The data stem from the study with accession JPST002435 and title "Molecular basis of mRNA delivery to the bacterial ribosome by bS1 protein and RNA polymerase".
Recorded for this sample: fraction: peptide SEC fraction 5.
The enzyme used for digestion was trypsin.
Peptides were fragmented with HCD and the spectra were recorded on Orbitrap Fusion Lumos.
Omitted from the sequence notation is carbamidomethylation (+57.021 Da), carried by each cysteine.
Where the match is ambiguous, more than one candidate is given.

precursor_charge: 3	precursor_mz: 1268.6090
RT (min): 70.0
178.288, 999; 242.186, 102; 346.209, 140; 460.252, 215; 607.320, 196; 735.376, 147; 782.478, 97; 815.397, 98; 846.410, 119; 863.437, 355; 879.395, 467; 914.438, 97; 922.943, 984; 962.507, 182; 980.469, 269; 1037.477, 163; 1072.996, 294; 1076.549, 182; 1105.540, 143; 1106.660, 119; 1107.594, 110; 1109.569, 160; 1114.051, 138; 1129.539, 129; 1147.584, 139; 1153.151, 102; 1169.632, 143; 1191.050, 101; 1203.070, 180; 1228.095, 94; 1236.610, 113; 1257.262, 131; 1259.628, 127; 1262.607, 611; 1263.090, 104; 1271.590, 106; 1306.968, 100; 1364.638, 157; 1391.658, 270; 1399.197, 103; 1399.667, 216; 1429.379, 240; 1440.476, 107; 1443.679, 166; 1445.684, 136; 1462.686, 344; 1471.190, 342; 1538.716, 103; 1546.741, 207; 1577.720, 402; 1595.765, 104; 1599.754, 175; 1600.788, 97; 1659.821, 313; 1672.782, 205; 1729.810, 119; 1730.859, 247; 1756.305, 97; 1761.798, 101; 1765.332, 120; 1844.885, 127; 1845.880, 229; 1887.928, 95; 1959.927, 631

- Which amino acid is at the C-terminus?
  Lysine, K.

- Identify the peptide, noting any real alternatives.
  ATLEEAIDAAREEFLADNPGIDAEDANVQQFNAQK (confidence 99%)

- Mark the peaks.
  346.21  y3
460.25  y4
607.32  y5
735.38  y6
846.41  y7-NH3
863.44  y7
914.44  b9
922.94  y17++
962.51  y8
980.47  b18++
1037.48  y19++
1073.00  y20++
1076.55  y9
1105.54  b21-NH3++
1114.05  b21++
1129.54  y21++
1147.58  y10
1203.07  y22++
1262.61  y11
1263.09  b24-NH3++
1271.59  b24++
1364.64  b26++
1391.66  y12
1399.67  b13
1445.68  y26++
1462.69  y13
1471.19  b28++
1538.72  y28++
1546.74  b14
1577.72  y14
1659.82  b15
1672.78  b31++
1729.81  b32++
1730.86  b16
1756.31  b33-H2O++
1765.33  b33++
1844.89  y17
1845.88  b17
1959.93  b18

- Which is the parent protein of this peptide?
  Acidic protein MsyB (msyB, P25738), residues 5 to 39.

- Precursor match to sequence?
  Theoretical m/z = 1268.6047, thus error = +3.4 ppm.

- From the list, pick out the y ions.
  y3, y4, y5, y6, y7, y8, y9, y10, y11, y12, y13, y14, y17, y19, y20, y21, y22, y26 and y28.

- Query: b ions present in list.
  b9, b13, b14, b15, b16, b17, b18, b21, b24, b26, b28, b31, b32 and b33.